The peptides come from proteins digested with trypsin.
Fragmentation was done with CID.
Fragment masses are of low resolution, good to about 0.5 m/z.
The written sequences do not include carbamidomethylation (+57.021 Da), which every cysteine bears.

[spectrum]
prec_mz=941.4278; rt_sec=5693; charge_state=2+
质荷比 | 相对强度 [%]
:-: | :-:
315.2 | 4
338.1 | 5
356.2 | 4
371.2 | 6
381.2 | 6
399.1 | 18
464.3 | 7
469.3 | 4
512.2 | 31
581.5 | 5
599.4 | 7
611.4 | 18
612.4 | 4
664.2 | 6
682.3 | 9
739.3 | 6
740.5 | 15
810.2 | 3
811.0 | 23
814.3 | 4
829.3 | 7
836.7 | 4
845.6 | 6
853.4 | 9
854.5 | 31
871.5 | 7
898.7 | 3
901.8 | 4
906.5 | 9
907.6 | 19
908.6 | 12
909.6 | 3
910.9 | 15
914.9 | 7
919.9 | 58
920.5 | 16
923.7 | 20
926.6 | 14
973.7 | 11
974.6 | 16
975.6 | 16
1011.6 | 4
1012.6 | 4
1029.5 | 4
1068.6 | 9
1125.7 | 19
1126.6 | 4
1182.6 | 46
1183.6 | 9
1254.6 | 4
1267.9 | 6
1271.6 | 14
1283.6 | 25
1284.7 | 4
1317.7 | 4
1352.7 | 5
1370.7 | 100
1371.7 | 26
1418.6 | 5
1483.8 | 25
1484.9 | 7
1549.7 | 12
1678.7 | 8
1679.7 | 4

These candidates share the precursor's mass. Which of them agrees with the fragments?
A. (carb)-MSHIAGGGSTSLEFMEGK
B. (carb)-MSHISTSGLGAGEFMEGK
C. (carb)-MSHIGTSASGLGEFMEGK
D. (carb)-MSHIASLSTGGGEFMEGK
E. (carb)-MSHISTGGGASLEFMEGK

E. Looking at matched b and y ions, we get 15 for A, 16 for B, 15 for C, 15 for D and 23 for E.

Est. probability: 90%
Explained peaks: {"y14": 1370.7, "y12": 1182.6, "b4": 512.2, "y17^2": 854.5, "y14 13C": 1371.7, "y13": 1283.6, "y15": 1483.8, "y16^2": 811.0, "y11": 1125.7, "b3": 399.1, "y5": 611.4, "y6": 740.5, "b13": 1271.6, "b15": 1549.7, "y10": 1068.6, "y7 or b9-H2O": 853.4, "y12 13C": 1183.6, "b6-H2O": 682.3, "b16": 1678.7, "y4": 464.3, "b5": 599.4, "b9": 871.5, "y15 13C": 1484.9, "b3-H2O": 381.2, "y17-H2O^2": 845.6, "b7-H2O": 739.3, "a3": 371.2, "b14": 1418.6, "y14-H2O": 1352.7, "b5-H2O": 581.5, "y13 13C": 1284.7, "b13-NH3": 1254.6, "y3-H2O": 315.2, "y11 13C": 1126.6, "b16 13C": 1679.7, "b11": 1029.5, "y5 13C": 612.4, "b8": 814.3}